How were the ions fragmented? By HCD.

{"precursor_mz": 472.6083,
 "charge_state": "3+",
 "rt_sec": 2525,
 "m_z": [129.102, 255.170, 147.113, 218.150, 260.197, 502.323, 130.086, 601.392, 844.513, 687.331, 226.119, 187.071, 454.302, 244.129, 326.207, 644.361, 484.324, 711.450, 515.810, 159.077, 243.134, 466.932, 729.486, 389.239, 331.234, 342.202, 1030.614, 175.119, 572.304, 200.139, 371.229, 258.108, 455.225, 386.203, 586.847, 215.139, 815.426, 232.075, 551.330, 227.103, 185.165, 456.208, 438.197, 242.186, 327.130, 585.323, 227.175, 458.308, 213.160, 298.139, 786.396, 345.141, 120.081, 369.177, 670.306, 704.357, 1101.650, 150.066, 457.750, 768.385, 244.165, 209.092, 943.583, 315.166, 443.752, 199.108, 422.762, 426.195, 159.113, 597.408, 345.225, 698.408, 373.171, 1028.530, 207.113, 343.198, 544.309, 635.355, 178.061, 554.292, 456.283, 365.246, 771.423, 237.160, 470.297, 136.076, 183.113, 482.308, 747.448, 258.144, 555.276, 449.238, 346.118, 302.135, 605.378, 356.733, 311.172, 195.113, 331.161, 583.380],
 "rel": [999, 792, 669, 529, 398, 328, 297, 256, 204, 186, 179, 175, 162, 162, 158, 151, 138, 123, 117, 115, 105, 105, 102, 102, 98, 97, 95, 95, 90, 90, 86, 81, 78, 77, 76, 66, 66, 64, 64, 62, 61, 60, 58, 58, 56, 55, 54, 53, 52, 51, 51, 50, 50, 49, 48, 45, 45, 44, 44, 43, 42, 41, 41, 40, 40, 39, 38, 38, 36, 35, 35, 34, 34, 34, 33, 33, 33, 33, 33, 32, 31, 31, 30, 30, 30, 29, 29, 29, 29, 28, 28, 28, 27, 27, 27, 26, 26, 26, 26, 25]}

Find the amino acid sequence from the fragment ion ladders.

The precursor at m/z 472.6083, charge 3+, has a neutral mass of 1414.803 Da.

Stepping through the y ions from the C-terminus, beginning from water plus a proton (19.018):
y1 147.113: +128.095 = K
y2 260.197: +113.084 = L/I
y3 389.239: +129.042 = E
y4 502.323: +113.084 = L/I
y5 601.392: +99.069 = V
y6 729.486: +128.094 = K
y7 844.513: +115.027 = D
y8 943.583: +99.070 = V
y9 1030.614: +87.031 = S
y10 1101.650: +71.036 = A
Mass difference, last y ion to MH+: 314.16 = a gap consistent with K + W

The b ladder begins at 1.007 (a proton) and is read from the N-terminus:
b2 244.129: +243.122 = a gap consistent with D + K, or R + S
b3 315.166: +71.037 = A
b4 386.203: +71.037 = A
b6 572.304: +186.101 = a gap consistent with S + V
b7 687.331: +115.027 = D
b8 815.426: +128.095 = K

Sequence with mass gaps: [gap 243.122]AASVDKVLELK. Each L may be isoleucine.

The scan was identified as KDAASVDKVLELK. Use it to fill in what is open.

KD accounts for the 243.122 gap (calc. 243.122).
Calculated mass 1414.803 Da; observed 1414.803 Da.

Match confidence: high
Peak annotations: y1-H2O = 129.102, y1-NH3 = 130.086, y1 = 147.113, internal AS = 159.077, internal VL-CO = 185.165, internal DA = 187.071, internal VL = 213.160, internal LE-CO = 215.139, b2-H2O = 226.119, b2-NH3 = 227.103, y2-H2O = 242.186, internal LE = 243.134, b2 = 244.129, internal DAA = 258.108, internal ASV = 258.144, y2 = 260.197, b3-NH3 = 298.139, internal SVD = 302.135, b3 = 315.166, internal VLE = 342.202, internal VDK = 343.198, internal DAAS = 345.141, y6-NH3^2+ = 356.733, y6^2+ = 365.246, b4-NH3 = 369.177, y3-H2O = 371.229, internal ASVD = 373.171, b4 = 386.203, y3 = 389.239, y7^2+ = 422.762, b9-NH3^2+ = 449.238, b5-H2O = 455.225, b5-NH3 = 456.208, internal DKVL = 456.283, b9^2+ = 457.750, p-NH3^3+ = 466.932, internal KVLE = 470.297, y4 = 502.323, y9^2+ = 515.810, a6 = 544.309, y10^2+ = 551.330, b6-H2O = 554.292, b6-NH3 = 555.276, b6 = 572.304, y5-H2O = 583.380, y11^2+ = 586.847, y5 = 601.392, b12^2+ = 635.355, y12^2+ = 644.361, b7-NH3 = 670.306, b7 = 687.331, y6 = 729.486, b8 = 815.426, y7 = 844.513, y8 = 943.583, y9 = 1030.614, y10 = 1101.650